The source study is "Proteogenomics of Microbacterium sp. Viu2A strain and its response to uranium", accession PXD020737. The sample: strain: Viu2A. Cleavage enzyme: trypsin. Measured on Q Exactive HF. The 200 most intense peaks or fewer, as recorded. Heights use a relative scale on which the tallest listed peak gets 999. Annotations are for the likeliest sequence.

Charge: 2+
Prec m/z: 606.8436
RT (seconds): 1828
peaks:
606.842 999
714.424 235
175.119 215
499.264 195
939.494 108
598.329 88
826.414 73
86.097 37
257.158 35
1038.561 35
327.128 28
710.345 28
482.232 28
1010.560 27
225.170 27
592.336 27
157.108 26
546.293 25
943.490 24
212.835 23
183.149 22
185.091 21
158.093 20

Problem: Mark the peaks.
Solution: 175.12 y1 +R, 714.42 y7, 943.49 y9 +ND, 499.26 b4, 826.41 b8, 939.49 b9 +L, 1038.56 b10 +V, 157.11 y1-H2O, 158.09 y1-NH3, 257.16 y2-NH3, 482.23 b4-NH3, 598.33 precursor-NH3++, 606.84 precursor++, 86.10 L/I immonium

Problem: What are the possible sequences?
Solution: RINDQAGALVR
Confidence: 99%

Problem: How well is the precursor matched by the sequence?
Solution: m/z (calc) = 606.8440; error = -0.7 ppm.

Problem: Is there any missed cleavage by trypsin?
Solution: Uncut after R1; total 1.

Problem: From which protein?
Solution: 2-oxoisovalerate dehydrogenase subunit alpha (PWF71_05135, A0AAJ5VD54, Microbacterium maritypicum), residues 48 to 58 (shared; other genes: 3).

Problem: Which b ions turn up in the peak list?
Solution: b4, b8, b9 and b10.